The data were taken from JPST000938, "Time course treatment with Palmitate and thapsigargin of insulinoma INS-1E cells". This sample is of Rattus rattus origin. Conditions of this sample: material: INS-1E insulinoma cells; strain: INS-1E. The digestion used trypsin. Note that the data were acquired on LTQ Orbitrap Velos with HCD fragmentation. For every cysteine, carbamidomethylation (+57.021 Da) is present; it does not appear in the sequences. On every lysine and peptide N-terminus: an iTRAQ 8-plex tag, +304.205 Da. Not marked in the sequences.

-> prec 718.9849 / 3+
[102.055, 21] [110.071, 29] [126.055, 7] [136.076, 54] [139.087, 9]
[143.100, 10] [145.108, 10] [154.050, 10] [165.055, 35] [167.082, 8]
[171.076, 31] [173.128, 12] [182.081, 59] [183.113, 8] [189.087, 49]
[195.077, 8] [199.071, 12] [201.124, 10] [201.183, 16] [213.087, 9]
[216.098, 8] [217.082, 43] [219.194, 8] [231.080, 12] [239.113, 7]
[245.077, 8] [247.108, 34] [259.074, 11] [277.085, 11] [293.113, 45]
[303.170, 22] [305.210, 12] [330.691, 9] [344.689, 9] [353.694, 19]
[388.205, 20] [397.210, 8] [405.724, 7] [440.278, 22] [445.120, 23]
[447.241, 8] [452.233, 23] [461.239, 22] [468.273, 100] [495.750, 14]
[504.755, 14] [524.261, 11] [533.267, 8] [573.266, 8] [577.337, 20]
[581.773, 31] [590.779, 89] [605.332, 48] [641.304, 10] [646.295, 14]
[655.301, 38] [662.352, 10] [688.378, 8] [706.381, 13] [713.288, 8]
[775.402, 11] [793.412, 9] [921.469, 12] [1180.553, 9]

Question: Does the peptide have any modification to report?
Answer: Yes, namely oxidation on M10.

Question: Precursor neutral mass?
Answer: Neutral mass = 3 × (m/z − 1.00728) = 2153.933 Da.

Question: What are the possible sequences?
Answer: YHTSQSGDEM(ox)TSLSEY
Probability correct: 99%

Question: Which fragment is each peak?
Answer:
mz,ion
102.055,imm. E
110.071,imm. H
136.076,imm. Y
171.076,TS-H2O internal
173.128,SL-CO internal
182.081,y1
183.113,SL-H2O internal
189.087,TS internal
199.071,SE-H2O internal
201.124,SL internal
216.098,SQ internal
217.082,SE internal
239.113,HT internal
245.077,DE internal
259.074,EM(ox)-H2O internal
277.085,EM(ox) internal
293.113,y2-H2O
303.170,b2^2
305.210,tag ion
344.689,b3-H2O^2
353.694,b3^2
388.205,b4-H2O^2
397.210,b4^2
440.278,a1
452.233,b5-H2O^2
461.239,b5^2
468.273,b1
495.750,b6-H2O^2
504.755,b6^2
524.261,b7-H2O^2
533.267,b7^2
577.337,a2
581.773,b8-H2O^2
590.779,b8^2
605.332,b2
646.295,b9-H2O^2
655.301,b9^2
688.378,b3-H2O
706.381,b3
775.402,b4-H2O
793.412,b4
921.469,b5
1180.553,b8

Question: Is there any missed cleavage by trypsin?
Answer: The peptide contains none.

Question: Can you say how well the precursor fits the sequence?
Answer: Taking 718.9861 as the calculated m/z, the error equals -1.7 ppm.

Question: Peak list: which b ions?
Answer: b1, b2, b3, b4, b5, b6, b7, b8 and b9.

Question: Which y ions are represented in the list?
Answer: y1.